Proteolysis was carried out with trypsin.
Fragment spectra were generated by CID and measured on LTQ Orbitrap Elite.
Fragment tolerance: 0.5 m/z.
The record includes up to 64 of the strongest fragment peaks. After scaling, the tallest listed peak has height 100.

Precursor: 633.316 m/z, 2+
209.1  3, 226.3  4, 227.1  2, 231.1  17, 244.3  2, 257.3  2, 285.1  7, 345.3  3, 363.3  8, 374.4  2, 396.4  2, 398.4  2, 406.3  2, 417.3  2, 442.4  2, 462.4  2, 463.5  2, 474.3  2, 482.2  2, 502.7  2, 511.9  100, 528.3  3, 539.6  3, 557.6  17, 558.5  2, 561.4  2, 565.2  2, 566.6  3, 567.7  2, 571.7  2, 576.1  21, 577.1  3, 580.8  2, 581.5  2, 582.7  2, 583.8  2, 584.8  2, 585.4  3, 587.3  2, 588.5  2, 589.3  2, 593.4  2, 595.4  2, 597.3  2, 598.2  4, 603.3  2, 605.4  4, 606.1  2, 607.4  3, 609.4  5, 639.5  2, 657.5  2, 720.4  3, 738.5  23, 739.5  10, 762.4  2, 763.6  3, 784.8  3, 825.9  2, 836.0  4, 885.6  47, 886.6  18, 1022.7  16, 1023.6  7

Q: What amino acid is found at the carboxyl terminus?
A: Arginine, i.e. R.

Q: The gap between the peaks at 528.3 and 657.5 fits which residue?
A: A gap of 129.2 fits glutamate (E), residue mass 129.0.

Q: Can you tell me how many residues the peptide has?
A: 10 amino acid residues.

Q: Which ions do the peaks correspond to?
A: {"b2-H2O": 226.3, "b2": 244.3, "b3-H2O": 363.3, "y4": 462.4, "y8++": 511.9, "b4": 528.3, "y9++": 576.1, "y5": 609.4, "b5-H2O": 639.5, "b5": 657.5, "y6-H2O": 720.4, "y6": 738.5, "y6 iso1": 739.5, "y7": 885.6, "y7 iso1": 886.6, "y8": 1022.7, "y8 iso1": 1023.6}

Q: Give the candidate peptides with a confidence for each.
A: DKHFEFSSLR
Probability: 99%

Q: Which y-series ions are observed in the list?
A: y4, y5, y6, y7, y8 and y9.

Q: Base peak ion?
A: It is y8++ at m/z 511.9: the last 8 residues (HFEFSSLR), charge 2+.

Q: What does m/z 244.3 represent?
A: The signal at m/z 244.3 is annotated b2: the first 2 residues (DK), charge 1+.

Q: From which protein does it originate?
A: histone acetyltransferase (nej, M9MS40), residues 2307 to 2316.